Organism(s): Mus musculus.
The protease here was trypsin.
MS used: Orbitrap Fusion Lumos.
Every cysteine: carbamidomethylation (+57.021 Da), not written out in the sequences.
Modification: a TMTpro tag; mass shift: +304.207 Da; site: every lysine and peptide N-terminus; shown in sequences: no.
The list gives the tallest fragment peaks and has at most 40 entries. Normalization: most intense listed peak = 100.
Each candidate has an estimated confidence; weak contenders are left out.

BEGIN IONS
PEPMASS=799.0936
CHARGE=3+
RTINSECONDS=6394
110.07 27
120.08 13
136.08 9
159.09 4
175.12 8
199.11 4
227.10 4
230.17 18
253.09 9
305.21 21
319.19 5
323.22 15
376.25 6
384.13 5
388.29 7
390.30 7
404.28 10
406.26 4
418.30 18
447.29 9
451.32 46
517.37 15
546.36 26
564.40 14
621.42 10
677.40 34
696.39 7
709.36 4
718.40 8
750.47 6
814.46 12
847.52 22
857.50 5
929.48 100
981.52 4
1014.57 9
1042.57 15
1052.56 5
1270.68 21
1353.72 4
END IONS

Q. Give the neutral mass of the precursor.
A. It is 2394.259 Da, since (m/z − 1.00728) × 3 gives that value.

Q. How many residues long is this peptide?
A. Number of residues: 16.

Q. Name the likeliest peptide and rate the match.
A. AAVMHDILDM(ox)MPEGIK
Reliability: 90%
Not ruled out: AAVMHDILDMM(ox)PEGIK (confidence 10%)

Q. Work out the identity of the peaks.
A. 929.48 (b6) | 451.32 (y1) | 677.40 (b4) | 110.07 (H immonium) | 546.36 (b3) | 847.52 (y5) | 1270.68 (b9) | 305.21 (whole tag) | 1042.57 (b7) | 564.40 (y2) | 814.46 (b5) | 621.42 (y3) | 253.09 (int(HD)) | 1014.57 (a7) | 447.29 (b2) | 376.25 (b1) | 750.47 (y4) | 384.13 (int(MHD)) | 1353.72 (b10-CH4SO) | 199.11 (int(PE-CO)) | 227.10 (int(PE)) | 709.36 (b10++)

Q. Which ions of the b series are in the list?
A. b1, b2, b3, b4, b5, b6, b7, b9 and b10.

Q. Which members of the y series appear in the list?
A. y1, y2, y3, y4 and y5.

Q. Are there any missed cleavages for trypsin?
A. None were missed.